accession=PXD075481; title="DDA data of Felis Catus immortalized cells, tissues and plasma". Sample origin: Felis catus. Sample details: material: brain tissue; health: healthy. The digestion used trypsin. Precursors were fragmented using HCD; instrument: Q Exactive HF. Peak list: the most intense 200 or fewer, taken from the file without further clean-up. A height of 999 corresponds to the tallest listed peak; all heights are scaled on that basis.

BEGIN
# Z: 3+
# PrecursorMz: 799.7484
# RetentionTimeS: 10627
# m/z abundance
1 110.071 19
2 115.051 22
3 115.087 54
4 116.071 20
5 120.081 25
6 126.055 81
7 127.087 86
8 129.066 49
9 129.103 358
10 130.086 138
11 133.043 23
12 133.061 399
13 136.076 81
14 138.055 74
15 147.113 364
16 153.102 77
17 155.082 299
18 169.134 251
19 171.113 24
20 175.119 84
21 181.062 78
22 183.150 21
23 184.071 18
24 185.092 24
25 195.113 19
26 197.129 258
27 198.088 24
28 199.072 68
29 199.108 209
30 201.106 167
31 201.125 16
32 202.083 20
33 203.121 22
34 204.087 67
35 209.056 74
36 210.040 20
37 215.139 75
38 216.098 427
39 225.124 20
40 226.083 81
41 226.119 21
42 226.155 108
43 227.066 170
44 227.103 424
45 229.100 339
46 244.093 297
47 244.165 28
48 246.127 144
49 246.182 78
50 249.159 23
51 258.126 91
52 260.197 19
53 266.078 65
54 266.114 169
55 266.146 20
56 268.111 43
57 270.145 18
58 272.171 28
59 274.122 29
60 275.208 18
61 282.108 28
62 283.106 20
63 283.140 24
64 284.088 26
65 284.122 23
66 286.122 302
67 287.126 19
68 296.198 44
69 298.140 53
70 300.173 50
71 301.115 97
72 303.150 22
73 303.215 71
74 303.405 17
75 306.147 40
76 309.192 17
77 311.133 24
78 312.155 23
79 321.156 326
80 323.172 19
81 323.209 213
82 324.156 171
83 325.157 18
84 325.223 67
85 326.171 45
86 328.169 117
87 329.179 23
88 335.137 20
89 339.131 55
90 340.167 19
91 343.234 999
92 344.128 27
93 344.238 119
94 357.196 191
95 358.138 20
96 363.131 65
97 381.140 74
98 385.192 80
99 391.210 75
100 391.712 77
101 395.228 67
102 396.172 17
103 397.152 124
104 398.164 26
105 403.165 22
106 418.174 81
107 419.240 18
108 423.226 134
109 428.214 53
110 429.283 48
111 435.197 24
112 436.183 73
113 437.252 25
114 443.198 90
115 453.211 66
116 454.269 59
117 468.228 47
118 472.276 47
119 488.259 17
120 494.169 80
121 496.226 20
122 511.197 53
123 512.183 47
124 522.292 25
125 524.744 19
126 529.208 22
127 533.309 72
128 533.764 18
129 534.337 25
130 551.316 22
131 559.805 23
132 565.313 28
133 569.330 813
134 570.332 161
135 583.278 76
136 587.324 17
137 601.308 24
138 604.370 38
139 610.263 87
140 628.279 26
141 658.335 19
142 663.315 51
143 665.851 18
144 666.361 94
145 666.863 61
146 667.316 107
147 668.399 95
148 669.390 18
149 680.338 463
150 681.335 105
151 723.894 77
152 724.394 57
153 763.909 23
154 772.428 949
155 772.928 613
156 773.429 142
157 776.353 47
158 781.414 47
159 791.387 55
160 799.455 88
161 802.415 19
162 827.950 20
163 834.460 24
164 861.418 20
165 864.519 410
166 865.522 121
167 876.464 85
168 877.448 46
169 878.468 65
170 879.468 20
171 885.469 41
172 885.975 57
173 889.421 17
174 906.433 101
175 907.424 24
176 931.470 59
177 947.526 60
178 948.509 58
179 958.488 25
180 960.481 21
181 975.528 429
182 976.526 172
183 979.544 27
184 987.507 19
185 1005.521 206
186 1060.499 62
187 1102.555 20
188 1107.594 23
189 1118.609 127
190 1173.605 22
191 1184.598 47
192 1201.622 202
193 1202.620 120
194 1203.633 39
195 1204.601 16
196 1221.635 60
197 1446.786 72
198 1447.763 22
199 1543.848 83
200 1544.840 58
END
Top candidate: DQGPMVPEPPKNQDPVVPEPVK (confidence 99%)
Modifications: none | Elemental formula: C106H169N27O34S | Theoretical neutral mass: 2396.2046 Da | Order not shown by the fragments: D1-Q2, P7-E8, P10-Q13, P15-V16
Fragment ions:
129.103	y1-H2O
130.086	y1-NH3
147.113	y1
216.098	a2
226.083	b2-H2O
227.066	b2-NH3
244.093	b2
246.182	y2
283.106	b3-H2O
283.140	int QGP
284.088	b3-NH3
286.122	int GPM
287.126	int GPM iso1
296.198	int PVV
301.115	b3
306.147	int PEP-H2O
312.155	int DPV
323.209	int PPK
324.156	int PEP
325.157	int PEP iso1
325.223	y3-H2O
326.171	int VPE
328.169	int PMV
343.234	y3
344.238	y3 iso1
358.138	int NQD
381.140	b4-NH3
385.192	int GPMV
398.164	b4
423.226	int VPEP
437.252	int PPKN
454.269	y4-H2O
472.276	y4
511.197	b5-H2O
512.183	b5-NH3
522.292	int PVVPE
529.208	b5
551.316	y5-H2O
565.313	int PPKNQ
569.330	y5
570.332	y5 iso1
610.263	b6-H2O
628.279	b6
668.399	y6
680.338	int PPKNQD
681.335	int PPKNQD iso1
763.909	y14-NH3++
772.428	y14++
772.928	y14++ iso1
773.429	y14++ iso2
827.950	y15-H2O++
864.519	y8
865.522	y8 iso1
876.464	y16-H2O++
885.469	y16++
885.975	y16++ iso1
906.433	b17-NH3++
979.544	y9
1446.786	y13
1543.848	y14
1544.840	y14 iso1